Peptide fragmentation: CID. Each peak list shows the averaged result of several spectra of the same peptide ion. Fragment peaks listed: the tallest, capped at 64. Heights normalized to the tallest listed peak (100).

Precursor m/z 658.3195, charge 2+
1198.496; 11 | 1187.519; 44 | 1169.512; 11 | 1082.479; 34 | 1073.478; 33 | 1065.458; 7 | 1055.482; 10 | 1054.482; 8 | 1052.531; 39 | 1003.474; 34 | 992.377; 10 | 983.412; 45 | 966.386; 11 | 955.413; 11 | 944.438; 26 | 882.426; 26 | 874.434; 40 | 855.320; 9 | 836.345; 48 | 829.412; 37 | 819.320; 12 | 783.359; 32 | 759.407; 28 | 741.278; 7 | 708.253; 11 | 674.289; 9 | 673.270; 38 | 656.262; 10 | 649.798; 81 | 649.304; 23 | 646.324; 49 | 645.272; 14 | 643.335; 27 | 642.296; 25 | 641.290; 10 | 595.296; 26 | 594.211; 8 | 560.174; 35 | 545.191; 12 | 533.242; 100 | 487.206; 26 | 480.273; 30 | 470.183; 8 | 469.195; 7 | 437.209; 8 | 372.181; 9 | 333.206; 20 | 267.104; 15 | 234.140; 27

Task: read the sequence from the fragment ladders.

With m/z 658.3195 and charge 2+, the precursor has a neutral mass of 1314.624 Da.

We read the y series from the C-terminus, starting from water plus a proton (19.018):
y2 234.140: +215.122 = tentatively K + S, order unknown
y3 333.206: +99.066 = V
y4 480.273: +147.067 = F
y5 643.335: +163.062 = Y
y6 829.412: +186.077 = W
y7 944.438: +115.026 = D
y8 1073.478: +129.040 = E
y9 1187.519: +114.041 = N
Beyond the last y ion, up to the whole peptide (MH+): 128.11 = K

Here is the b series, read from the N-terminus and starting from a proton (1.007):
b 372.181: +371.174 = a stretch of undetermined residues
b 487.206: +115.025 = D
b 836.345: +349.139 = tentatively W + Y, order unknown
b 983.412: +147.067 = F
b 1082.479: +99.067 = V
b 1169.512: +87.033 = S
Final b -> MH+ less water: 128.11 = K

This spectrum was matched to KNEDWYFVSK, which has a computed mass of 1314.624 Da.

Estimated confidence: confident, 99%
What each peak is:
234.140: y2
333.206: y3
480.273: y4
643.335: y5
829.412: y6
944.438: y7
1073.478: y8
1187.519: y9
372.181: b3
487.206: b4
836.345: b6
983.412: b7
1082.479: b8
1169.512: b9
469.195: b4-H2O
470.183: b4-NH3
656.262: b5-NH3
819.320: b6-NH3
966.386: b7-NH3
1065.458: b8-NH3
955.413: a7
1054.482: a8
649.304: precursor-H2O++
649.798: precursor-NH3++
545.191: internal NEDW
594.211: internal EDWY
1055.482: a8 isotope